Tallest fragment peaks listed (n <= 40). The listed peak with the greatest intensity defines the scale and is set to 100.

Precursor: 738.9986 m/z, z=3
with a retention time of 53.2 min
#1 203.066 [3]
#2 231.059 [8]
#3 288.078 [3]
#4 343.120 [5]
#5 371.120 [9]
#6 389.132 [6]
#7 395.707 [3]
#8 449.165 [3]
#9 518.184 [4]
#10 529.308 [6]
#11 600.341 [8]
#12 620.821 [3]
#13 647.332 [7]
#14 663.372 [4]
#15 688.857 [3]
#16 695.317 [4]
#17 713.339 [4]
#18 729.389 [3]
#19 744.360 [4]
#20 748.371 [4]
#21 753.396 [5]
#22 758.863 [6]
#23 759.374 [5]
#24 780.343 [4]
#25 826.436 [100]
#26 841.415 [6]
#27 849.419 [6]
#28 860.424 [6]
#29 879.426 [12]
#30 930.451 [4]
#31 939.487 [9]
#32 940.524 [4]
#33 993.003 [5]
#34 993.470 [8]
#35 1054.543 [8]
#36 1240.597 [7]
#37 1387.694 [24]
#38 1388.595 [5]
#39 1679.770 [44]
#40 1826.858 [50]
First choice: DDGTFYEFGEDIPEAPERK
Conf.: 0.99
Elemental formula: C98H139N23O36
Calculated mass: 2213.9753 Da
Explained intensity: 72%
Cleavages seen: 12 of 18
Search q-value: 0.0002
Species: Drosophila melanogaster
Neutral mass: 2213.974 Da
Peak annotations:
a2: 203.07
b2: 231.06
b3: 288.08
b4-H2O: 371.12
b4: 389.13
int. FGED: 449.17
b5-H2O: 518.18
y4: 529.31
y5: 600.34
y11++: 620.82
y6: 729.39
y13++: 758.86
y7: 826.44
y9: 1054.54
y11: 1240.60
y12: 1387.69
y14: 1679.77
y15: 1826.86

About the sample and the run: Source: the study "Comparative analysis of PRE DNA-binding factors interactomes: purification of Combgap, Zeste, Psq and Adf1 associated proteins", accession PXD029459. Source organism: Drosophila melanogaster. Recorded for this sample: strain: S2 cells; material: nuclear extract; extract: immunoprecipitation eluate. The peptides result from digestion with trypsin. MS used: Orbitrap Fusion Lumos.